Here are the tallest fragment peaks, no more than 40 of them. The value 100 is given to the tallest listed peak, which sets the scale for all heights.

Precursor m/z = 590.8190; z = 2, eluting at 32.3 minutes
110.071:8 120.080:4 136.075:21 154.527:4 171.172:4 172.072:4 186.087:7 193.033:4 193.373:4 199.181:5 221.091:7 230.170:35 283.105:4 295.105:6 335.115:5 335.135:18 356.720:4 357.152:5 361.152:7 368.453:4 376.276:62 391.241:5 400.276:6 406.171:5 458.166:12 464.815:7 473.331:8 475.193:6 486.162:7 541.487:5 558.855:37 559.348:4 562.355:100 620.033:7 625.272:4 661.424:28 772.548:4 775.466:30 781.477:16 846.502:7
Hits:
- YGNANVWK[TMT6plex], probability 99%
Modifications: a TMT 6/10/11-plex tag on K8 | Elemental formula: C52[13C]4H82N13[15N]O14 | Calculated monoisotopic mass: 1179.6239 Da | Precursor mass error: -0.4 ppm | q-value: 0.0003 | Precursor neutral mass: 1179.623 Da
Annotated peaks: 136.08 immonium Y | 172.07 internal GN | 186.09 internal NA | 221.09 b2 | 230.17 cleaved tag | 335.14 b3 | 357.15 internal GNAN | 376.28 y1 | 406.17 b4 | 562.36 y2 | 661.42 y3 | 775.47 y4 | 846.50 y5

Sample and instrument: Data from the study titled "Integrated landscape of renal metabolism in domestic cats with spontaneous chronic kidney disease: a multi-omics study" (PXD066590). The sample derives from Felis catus. Conditions of this sample: material: kidney medulla. Protein digestion was performed with trypsin. The mass spectrometer was Orbitrap Fusion Lumos.